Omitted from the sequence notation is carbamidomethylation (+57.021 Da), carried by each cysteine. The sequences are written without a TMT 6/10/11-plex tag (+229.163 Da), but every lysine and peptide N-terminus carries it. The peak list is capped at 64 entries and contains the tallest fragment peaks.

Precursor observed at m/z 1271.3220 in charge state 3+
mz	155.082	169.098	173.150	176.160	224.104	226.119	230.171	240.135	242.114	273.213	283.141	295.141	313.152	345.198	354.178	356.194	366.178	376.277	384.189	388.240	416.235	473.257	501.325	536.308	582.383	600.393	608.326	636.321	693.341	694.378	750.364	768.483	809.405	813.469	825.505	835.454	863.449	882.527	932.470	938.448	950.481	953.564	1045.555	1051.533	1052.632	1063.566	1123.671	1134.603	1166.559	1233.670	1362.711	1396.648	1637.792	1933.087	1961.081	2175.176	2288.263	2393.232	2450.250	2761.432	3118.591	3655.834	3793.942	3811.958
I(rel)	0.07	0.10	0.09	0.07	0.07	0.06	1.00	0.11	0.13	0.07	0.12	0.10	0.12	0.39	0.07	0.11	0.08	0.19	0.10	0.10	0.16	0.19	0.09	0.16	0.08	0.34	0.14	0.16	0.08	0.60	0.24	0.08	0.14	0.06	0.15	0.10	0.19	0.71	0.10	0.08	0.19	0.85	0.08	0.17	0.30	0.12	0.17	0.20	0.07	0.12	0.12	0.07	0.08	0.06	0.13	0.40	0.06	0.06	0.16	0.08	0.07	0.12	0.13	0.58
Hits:
- DAGYGGISLAVEGPSKVDIQTEDLEDGTCK, probability 99%
Elemental formula: C155[13C]12H270N37[15N]3O58S
Theoretical neutral mass: 3810.9442 Da
Cleavages seen: 24 of 29
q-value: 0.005
Taxon: Homo sapiens
Precursor neutral mass: 3810.944 Da
Marked peaks:
376.277: y1
536.308: y2
694.378: y4
809.405: y5
938.448: y6
1051.533: y7
1166.559: y8
1396.648: y10
1637.792: y12
2393.232: y17
2450.250: y18
345.198: b1
416.235: b2
473.257: b3
636.321: b4
693.341: b5
750.364: b6
863.449: b7
950.481: b8
1063.566: b9
1134.603: b10
1233.670: b11
1362.711: b12
1961.081: b16
2175.176: b18
2288.263: b19
2761.432: b23
3118.591: b26
932.470: b8-H2O
1045.555: b9-H2O
388.240: a2
608.326: a4
835.454: a7
1933.087: a16
3811.958: p
155.082: internal GP
224.104: internal GPS-H2O
242.114: internal GPS
230.171: tag ion

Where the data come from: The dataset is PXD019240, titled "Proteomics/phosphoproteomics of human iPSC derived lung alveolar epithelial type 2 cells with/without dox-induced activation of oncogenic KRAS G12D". Taxonomy: Homo sapiens. Conditions of this sample: strain: iPSC line with NKX2-1 GFP and SFTPC tdTomato reporters; material: iPSC-derived alveolar epithelial type 2 cells; genotype: doxycycline-inducible KRAS G12D in AAVS1; extract: whole proteome; tmt mix: doxycycline vs vehicle. The protease here was trypsin. Note that the instrument was Q Exactive HF-X. Charge deconvolution was applied to those fragments whose charge was readable.